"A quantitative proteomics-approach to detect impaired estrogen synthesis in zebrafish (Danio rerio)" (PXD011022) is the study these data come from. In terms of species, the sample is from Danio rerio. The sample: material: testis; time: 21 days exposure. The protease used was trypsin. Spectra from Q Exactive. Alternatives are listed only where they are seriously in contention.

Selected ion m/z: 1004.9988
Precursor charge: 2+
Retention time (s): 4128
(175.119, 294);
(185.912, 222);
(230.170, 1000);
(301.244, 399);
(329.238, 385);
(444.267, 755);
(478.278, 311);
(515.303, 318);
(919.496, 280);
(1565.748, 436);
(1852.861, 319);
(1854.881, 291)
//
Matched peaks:
175.119 y(1)
230.170 whole tag
301.244 a(1)
329.238 b(1)
444.267 b(2)
478.278 y(4)
515.303 b(3)
919.496 y(8)
1565.748 y(14)
Top candidate: (tmt)-VDATEESELAQEFGVR (0.90)
Formula: C83[13C]4H138N21[15N]O32
Calculated mass: 2007.9952 Da
Matched intensity: 83%
Source protein: Protein disulfide-isomerase (p4hb, A0A0R4IPV5)
Organism: Danio rerio
Order not shown by the fragments: T4-E8, L9-E12, F13-V15